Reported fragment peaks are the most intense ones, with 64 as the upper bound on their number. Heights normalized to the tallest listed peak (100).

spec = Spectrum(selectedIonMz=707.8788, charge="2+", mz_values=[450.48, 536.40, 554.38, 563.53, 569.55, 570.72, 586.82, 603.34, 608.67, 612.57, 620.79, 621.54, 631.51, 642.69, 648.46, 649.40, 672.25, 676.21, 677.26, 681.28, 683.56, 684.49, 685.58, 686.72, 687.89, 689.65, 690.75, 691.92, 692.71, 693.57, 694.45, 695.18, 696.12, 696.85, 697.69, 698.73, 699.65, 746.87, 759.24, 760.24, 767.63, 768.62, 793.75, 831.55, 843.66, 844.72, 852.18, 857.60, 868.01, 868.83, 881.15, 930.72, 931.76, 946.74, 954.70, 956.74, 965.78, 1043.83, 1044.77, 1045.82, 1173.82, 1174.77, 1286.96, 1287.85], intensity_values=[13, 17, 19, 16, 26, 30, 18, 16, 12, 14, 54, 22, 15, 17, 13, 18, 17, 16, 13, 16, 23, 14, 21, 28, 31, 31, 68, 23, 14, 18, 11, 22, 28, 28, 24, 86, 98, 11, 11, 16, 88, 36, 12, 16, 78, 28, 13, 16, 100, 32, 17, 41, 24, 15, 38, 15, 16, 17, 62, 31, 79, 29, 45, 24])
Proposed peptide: KLENYGFIQFR
How sure: 99%
Alternative assignments: none
Modified residues: none
Mass error: +1.8 ppm
Share of listed intensity explained: 35%
Backbone bonds with an ion: 7 of 10
Neutral mass: 1413.743 Da
Order taken from the database: G6-F7, Q9-R11
Interpreted peaks: 450.48 y3, 563.53 y4, 631.51 b5-NH3, 648.46 b5, 693.57 y5-NH3, 694.45 y5-NH3 isotope, 698.73 p-H2O 2+, 767.63 y6, 768.62 y6 isotope, 930.72 y7, 931.76 y7 isotope, 965.78 b8, 1044.77 y8, 1045.82 y8 isotope, 1173.82 y9, 1174.77 y9 isotope, 1286.96 y10, 1287.85 y10 isotope

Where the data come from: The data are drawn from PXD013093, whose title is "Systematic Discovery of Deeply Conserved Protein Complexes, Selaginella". Species of origin: Selaginella moellendorffii. Conditions of this sample: run type: fraction series; material: green tissue; extract: native protein extract, size exclusion chromatography; fraction: SEC fraction 20. Proteolytic enzyme: trypsin. Measurements were performed with Orbitrap Fusion Lumos as the instrument. Fragments were measured at unit resolution, so match them within 0.5 m/z.